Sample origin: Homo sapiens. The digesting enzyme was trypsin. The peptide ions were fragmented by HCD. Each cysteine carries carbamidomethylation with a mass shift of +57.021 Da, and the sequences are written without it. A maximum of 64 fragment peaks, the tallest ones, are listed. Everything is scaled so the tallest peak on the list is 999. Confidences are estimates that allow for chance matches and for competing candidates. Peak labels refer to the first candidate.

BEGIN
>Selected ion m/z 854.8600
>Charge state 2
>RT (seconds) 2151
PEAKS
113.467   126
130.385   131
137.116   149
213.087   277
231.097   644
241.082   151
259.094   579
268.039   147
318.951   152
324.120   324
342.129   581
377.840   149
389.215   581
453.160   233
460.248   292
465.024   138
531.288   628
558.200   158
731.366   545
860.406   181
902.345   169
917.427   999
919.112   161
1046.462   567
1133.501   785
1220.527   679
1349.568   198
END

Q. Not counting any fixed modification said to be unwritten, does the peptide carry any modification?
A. No reportable modification.

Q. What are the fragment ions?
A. 389.215 [y5], 460.248 [y6], 531.288 [y7], 731.366 [y9], 860.406 [y10], 917.427 [y11], 1046.462 [y12], 1133.501 [y13], 1220.527 [y14], 1349.568 [y15], 259.094 [b2], 241.082 [b2-H2O], 342.129 [b3-H2O], 558.200 [b5-H2O], 231.097 [a2]

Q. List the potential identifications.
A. EETESSEGEEAAAGGGAK
P(correct): 99%